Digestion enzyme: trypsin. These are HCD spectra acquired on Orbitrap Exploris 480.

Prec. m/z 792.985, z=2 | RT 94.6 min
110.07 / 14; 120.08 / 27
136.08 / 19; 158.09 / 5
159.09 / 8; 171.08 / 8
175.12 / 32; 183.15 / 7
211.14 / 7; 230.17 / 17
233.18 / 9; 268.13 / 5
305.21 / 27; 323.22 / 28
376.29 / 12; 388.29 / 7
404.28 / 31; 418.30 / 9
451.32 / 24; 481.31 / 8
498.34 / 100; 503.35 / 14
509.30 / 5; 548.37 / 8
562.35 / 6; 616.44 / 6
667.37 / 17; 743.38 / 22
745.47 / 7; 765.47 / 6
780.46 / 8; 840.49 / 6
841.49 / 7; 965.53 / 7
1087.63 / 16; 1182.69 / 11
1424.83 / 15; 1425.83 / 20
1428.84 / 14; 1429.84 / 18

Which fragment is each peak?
[(158.09, "y1-NH3"), (175.12, "y1"), (305.21, "intact tag"), (376.29, "a1"), (404.28, "b1"), (481.31, "y4-NH3"), (498.34, "y4"), (503.35, "b2"), (616.44, "b3"), (745.47, "b4"), (765.47, "y7-H2O"), (840.49, "y8"), (1087.63, "b8")]

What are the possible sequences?
[TMTpro]-VVLEGGIDPILR
Probability correct: 99%
Could also be: none in contention

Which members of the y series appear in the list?
y1, y4 and y8.